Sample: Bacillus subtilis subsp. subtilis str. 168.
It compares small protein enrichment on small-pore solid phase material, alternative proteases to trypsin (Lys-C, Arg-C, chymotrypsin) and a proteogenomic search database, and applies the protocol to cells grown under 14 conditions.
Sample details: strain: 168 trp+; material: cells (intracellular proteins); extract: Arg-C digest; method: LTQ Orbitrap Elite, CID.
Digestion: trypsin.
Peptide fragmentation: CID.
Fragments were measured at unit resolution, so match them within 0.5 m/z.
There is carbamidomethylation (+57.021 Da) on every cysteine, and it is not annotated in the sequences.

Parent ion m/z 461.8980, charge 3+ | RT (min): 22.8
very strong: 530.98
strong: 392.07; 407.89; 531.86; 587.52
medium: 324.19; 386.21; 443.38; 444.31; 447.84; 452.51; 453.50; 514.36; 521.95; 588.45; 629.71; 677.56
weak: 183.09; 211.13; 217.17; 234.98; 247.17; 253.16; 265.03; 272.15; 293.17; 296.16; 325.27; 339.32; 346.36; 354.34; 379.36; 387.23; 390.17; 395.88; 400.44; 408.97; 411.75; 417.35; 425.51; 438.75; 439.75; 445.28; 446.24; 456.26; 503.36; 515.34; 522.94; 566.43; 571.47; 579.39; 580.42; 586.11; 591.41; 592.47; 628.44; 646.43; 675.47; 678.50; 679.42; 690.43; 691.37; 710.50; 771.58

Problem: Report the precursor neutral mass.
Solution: M = (m/z − 1.00728) × 3 = 1382.672 Da.

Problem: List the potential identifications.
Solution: [Gln->pyro-Glu]-QVIMDHYKNPR (99%)

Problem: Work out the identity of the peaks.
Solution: 183.09 a2 | 296.16 a3 | 324.19 b3 | 339.32 y5++ | 386.21 y3 | 387.23 y3 iso1 | 392.07 y9+++ | 407.89 y6++ | 514.36 y4 | 515.34 y4 iso1 | 521.95 y8-H2O++ | 530.98 y8++ | 587.52 y9++ | 677.56 y5 | 678.50 y5 iso1

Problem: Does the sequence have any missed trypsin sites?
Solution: 1 skipped, after K8.

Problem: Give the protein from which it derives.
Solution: Zinc-dependent sulfurtransferase SufU (sufU, O32163), residues 13 to 23.

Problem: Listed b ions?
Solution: b3.

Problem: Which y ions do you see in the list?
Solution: y3, y4, y5, y6, y8 and y9.